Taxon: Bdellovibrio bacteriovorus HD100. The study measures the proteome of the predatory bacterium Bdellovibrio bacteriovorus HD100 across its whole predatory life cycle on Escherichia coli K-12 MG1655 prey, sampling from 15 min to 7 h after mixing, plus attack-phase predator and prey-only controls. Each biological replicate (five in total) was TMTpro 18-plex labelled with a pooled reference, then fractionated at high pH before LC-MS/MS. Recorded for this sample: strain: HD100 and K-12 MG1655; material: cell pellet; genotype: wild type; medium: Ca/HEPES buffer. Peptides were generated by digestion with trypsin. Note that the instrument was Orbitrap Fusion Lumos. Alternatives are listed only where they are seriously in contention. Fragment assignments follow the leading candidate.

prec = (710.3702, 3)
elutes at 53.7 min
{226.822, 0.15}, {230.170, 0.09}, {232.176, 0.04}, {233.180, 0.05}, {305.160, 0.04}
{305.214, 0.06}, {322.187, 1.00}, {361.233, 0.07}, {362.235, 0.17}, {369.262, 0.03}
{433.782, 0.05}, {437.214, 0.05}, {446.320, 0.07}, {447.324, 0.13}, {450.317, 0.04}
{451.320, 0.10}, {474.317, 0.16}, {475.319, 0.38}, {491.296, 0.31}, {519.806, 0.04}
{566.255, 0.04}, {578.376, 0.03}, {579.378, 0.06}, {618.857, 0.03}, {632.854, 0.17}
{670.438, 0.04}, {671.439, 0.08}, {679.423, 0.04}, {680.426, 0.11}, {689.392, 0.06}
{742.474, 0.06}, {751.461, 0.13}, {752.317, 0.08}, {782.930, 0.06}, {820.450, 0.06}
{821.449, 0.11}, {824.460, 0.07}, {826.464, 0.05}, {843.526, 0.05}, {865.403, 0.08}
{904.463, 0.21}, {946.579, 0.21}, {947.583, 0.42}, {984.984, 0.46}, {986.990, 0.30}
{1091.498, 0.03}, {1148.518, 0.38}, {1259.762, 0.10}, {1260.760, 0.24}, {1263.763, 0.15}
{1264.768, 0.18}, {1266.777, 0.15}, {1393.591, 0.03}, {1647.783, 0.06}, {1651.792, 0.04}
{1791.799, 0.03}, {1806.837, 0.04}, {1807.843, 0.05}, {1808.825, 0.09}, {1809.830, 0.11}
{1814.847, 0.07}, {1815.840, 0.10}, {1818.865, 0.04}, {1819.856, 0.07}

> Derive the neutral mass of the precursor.
2128.089 Da, the result of (m/z minus 1.00728) times 3.

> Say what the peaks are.
y_2-NH3 (305.16) | intact tag (305.21) | y_2 (322.19) | b_1++ (369.26) | b_2++ (433.78) | y_3 (437.21) | b_3++ (491.30) | b_4++ (519.81) | y_4 (566.26) | b_6++ (632.85) | b_7++ (689.39) | y_6 (752.32) | y_7 (865.40) | b_11++ (904.46) | y_9 (1091.50) | y_10 (1148.52)

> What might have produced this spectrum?
[TMTpro]-K[TMTpro]EDGPEIGEEDFR
Probability: 99%
Next best: none